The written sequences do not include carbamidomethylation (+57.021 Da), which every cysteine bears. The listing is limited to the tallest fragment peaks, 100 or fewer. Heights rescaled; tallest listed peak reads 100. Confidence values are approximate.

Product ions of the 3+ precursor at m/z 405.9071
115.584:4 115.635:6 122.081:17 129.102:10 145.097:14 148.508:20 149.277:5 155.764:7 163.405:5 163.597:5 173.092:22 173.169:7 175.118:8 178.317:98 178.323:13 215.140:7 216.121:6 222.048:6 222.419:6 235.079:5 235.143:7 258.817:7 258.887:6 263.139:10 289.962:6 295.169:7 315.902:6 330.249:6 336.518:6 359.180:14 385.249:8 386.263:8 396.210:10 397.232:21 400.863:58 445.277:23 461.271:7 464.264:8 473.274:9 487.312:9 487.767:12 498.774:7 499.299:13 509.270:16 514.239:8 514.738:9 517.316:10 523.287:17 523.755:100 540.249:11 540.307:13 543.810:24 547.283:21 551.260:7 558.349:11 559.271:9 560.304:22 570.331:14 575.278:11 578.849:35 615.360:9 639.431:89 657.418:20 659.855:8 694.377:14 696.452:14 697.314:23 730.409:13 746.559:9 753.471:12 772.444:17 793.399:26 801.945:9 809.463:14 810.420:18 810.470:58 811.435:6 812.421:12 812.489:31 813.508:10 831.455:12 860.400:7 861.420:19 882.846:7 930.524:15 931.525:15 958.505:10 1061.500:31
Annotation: 487.767 = y9^2+, 386.263 = z3, 487.312 = z4, 558.349 = z5, 657.418 = z6, 772.444 = z7, 958.505 = z9, 330.249 = c3, 445.277 = c4, 560.304 = c5, 730.409 = c7, 831.455 = c8, 930.524 = c9, 129.102 = y1-18, 263.139 = b5-18^2+, 931.525 = c9 M+1
Rank 1: IKADDVATVRK (prob. 0.99)
Modified residues: none
Elemental formula: C52H94N16O17
Error: +1.0 ppm
Explained intensity: 15%
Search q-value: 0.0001
Neutral mass: 1214.699 Da
Order not shown by the fragments: I1-K2, R10-K11

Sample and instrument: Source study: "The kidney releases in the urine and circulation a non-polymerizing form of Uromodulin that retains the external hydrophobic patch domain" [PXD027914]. The sample: organism: Homo sapiens; method: Orbitrap Fusion Lumos, trypsin digest, EThcD. Peptides were generated by digestion with trypsin. The peptide ions were fragmented by EThcD.